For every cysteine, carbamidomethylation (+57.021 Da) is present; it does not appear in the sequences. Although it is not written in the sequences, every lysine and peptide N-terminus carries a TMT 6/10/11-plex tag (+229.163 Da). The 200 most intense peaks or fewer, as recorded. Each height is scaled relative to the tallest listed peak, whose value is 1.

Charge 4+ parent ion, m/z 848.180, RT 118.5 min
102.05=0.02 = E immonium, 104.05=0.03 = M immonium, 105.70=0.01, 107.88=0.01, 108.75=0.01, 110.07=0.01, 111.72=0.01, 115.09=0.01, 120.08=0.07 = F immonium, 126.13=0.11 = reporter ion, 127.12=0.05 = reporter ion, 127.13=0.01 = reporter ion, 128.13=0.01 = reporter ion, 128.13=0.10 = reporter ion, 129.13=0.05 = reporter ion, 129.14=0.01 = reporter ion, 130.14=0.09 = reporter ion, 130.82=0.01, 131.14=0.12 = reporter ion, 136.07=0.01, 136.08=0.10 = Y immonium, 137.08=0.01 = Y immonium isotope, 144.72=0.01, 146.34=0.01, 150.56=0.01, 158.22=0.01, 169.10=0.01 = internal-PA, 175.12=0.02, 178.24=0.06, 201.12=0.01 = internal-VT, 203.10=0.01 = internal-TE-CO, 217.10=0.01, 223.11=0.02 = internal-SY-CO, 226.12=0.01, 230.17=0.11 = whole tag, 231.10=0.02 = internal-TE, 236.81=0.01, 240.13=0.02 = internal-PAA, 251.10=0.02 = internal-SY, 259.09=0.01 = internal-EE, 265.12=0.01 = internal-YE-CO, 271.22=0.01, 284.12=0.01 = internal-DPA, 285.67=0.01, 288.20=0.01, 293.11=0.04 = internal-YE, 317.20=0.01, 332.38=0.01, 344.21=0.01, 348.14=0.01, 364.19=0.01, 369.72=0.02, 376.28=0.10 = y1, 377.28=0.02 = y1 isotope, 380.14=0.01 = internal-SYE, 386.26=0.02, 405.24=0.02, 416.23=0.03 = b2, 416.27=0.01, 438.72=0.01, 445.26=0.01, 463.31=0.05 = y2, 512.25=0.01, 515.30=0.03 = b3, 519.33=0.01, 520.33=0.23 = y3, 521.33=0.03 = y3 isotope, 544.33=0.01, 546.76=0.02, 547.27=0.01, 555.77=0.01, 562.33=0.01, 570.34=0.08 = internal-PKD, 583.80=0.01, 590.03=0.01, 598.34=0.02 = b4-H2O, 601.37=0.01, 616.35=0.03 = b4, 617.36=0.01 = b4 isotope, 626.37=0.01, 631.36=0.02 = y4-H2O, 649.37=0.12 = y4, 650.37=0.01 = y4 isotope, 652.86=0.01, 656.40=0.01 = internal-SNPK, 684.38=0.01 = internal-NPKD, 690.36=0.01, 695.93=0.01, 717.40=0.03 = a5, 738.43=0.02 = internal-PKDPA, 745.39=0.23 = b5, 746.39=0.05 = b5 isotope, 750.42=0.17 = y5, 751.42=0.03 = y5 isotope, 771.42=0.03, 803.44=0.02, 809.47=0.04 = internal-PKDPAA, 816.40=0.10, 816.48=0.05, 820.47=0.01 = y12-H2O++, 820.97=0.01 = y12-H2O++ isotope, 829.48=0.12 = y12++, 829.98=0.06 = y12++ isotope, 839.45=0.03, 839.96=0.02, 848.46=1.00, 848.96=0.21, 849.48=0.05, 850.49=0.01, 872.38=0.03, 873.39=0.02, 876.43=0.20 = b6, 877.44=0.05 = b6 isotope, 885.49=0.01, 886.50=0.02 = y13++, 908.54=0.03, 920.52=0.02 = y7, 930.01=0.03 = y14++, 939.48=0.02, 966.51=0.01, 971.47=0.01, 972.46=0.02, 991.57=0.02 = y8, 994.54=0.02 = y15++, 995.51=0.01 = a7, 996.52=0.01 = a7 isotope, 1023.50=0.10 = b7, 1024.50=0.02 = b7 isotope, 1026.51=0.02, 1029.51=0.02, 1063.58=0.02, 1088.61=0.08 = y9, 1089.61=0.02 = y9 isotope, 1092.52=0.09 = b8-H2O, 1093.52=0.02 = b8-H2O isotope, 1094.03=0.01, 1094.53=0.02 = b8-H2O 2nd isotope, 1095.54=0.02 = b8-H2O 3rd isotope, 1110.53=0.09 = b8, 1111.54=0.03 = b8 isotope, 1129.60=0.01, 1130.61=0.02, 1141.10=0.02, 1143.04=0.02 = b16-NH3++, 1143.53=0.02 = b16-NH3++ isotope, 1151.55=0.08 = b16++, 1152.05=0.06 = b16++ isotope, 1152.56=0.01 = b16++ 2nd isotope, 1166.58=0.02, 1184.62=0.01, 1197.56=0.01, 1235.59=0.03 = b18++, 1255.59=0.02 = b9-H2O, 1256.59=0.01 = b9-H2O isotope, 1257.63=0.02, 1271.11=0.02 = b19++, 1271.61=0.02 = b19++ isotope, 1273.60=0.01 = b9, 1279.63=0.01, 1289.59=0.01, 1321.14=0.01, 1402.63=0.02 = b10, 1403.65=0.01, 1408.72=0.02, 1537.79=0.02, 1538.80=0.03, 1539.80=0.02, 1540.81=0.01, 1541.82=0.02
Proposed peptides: {"GEVTEMFSYEESNPKDPAAVTEGSK": 0.99}
Modified residues: only the fixed ones | Theoretical neutral mass: 3388.6953 Da | Taxon: Felis catus

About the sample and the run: Sampled organism(s): Felis catus. Experimental condition: material: kidney cortex. Proteins were cut into peptides with trypsin. The experiment used Orbitrap Fusion Lumos as its mass spectrometer.